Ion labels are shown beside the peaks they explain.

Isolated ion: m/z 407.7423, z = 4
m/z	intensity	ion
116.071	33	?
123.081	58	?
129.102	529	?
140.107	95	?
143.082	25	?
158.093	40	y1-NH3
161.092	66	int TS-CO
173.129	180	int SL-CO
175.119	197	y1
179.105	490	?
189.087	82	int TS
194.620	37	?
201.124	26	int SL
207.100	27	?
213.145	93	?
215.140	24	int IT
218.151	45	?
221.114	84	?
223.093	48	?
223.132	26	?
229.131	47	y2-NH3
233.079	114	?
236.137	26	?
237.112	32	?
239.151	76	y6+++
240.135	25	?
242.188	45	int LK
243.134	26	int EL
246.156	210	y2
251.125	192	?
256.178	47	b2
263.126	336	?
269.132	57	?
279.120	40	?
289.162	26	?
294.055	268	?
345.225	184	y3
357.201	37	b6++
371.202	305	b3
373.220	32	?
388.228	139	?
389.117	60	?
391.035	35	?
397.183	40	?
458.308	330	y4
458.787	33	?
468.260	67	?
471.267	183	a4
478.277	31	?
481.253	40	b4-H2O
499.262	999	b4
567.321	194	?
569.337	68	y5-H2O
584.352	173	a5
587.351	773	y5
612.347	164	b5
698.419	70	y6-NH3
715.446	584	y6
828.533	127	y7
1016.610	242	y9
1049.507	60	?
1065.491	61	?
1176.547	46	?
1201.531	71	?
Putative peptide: VRDQITSLKELVAR
Probability: 99%
Chemical formula: C70H126N22O22
Monoisotopic mass: 1626.9417 Da
Precursor error: -1.0 ppm
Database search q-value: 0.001
Protein: Import motor subunit, mitochondrial (SSC1, P0CS90)
Protein positions: 588-601
Organism: Saccharomyces cerevisiae

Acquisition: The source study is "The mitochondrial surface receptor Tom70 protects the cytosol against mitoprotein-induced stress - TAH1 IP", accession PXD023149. Biological source: Saccharomyces cerevisiae. Recorded for this sample: material: cell lysate; extract: GFP-Trap immunoprecipitate. Proteolytic enzyme: trypsin. Spectra were acquired on Q Exactive HF. Fragment m/z values are singly charged equivalents where a charge could be assigned, and as recorded otherwise.